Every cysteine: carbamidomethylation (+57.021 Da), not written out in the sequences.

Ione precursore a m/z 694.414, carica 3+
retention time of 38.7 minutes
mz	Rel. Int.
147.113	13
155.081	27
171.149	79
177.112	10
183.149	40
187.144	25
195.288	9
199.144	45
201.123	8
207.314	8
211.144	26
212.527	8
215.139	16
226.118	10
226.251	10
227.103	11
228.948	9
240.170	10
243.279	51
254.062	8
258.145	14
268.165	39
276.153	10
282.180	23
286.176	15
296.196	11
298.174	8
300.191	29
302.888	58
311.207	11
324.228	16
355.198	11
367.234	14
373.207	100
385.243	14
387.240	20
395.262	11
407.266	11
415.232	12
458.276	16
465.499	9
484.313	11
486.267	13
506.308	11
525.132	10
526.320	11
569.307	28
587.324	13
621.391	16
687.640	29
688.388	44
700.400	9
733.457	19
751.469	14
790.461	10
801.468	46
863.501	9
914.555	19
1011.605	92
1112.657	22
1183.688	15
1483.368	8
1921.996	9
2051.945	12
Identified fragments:
147.113	y1
155.081	int PG
171.149	a2
183.149	int PL-CO
187.144	int TI-CO
199.144	b2
201.123	int VT
211.144	int PL
215.139	int TI
226.118	int APG
227.103	int PE
258.145	y2-H2O
268.165	int PGL
276.153	y2
282.180	b3-H2O
286.176	int TIA
300.191	b3
324.228	int PLL
355.198	y3-H2O
373.207	y3
385.243	int VTIA
395.262	b4-H2O
415.232	int PGLF
484.313	b5
486.267	int PGLFA
506.308	y9²⁺
526.320	int PLLTT
688.388	y6
733.457	b8-H2O
751.469	b8
790.461	y15-H2O²⁺
801.468	y7
914.555	y8
1011.605	y9
1112.657	y10
1183.688	y11
Ranked matches:
* VVTIAPGLFATPLLTTLPEK (confidence 99%)
Mods: none | Chemical formula: C99H165N21O27 | Backbone bonds with an ion: 13 of 19 | Protein: 3-hydroxyacyl-CoA dehydrogenase type-2 (Hsd17b10, O08756) | Location: 193-212 | Species: Mus musculus

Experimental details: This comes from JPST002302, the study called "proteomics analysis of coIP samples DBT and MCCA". Species sampled: Mus musculus. Conditions of this sample: treatment: IgG control pull-down. Proteins were subjected to digestion with trypsin. Precursors were fragmented using HCD; instrument: Q Exactive.